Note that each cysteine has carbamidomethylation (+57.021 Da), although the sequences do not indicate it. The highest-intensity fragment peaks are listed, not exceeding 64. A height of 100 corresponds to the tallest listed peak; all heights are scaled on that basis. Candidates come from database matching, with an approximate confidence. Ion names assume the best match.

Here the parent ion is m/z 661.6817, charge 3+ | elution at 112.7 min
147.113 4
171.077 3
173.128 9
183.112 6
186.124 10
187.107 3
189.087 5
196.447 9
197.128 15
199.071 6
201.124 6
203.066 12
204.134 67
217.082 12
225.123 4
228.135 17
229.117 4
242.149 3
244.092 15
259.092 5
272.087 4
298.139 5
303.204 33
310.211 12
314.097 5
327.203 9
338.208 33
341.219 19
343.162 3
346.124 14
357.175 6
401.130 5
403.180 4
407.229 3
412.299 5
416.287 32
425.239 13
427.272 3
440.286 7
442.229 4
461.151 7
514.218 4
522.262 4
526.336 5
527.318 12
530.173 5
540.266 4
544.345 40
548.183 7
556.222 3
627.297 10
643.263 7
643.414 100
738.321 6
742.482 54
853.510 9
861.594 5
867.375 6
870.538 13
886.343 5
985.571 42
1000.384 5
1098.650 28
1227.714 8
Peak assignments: 147.113 -> y_1, 204.134 -> y_2, 303.204 -> y_3, 416.287 -> y_4, 544.345 -> y_5, 643.414 -> y_6, 742.482 -> y_7, 870.538 -> y_8, 985.571 -> y_9, 1098.650 -> y_10, 225.123 -> b_2, 338.208 -> b_3, 425.239 -> b_4, 540.266 -> b_5, 627.297 -> b_6, 186.124 -> y_2-H2O, 187.107 -> y_2-NH3, 527.318 -> y_5-NH3, 853.510 -> y_8-NH3, 407.229 -> b_4-H2O, 522.262 -> b_5-H2O, 867.375 -> b_8-H2O, 197.128 -> a_2, 310.211 -> a_3, 173.128 -> int LS-CO, 183.112 -> int LS-H2O, 189.087 -> int SE-CO, 199.071 -> int SE-H2O, 201.124 -> int LS, 203.066 -> int SD, 217.082 -> int SE, 228.135 -> int QV, 229.117 -> int LD, 242.149 -> int QL, 244.092 -> int DQ, 259.092 -> int EE, 327.203 -> int QVV, 341.219 -> int VQL, 343.162 -> int DQV, 346.124 -> int SEE, 357.175 -> int LDQ, 403.180 -> int LSDS, 440.286 -> int VVQL, 442.229 -> int DQVV, 461.151 -> int DSEE
Candidates:
#1 [-17.0265]-QLLSDSEELDQVVQLVGK [0.99]
Mass error: +1.2 ppm | Bonds covered: 15 of 17 | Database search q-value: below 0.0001 | Source protein: V-type proton ATPase catalytic subunit A (SMACR_07533, A0A8S8ZUJ3) | Protein positions: 700-717 | Observed mass: 1982.023 Da | Residues whose order the peaks leave open: Q1-L2

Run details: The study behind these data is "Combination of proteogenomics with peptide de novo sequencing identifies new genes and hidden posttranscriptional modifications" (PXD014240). The sample analysed here came from Sordaria macrospora. The digestion used trypsin.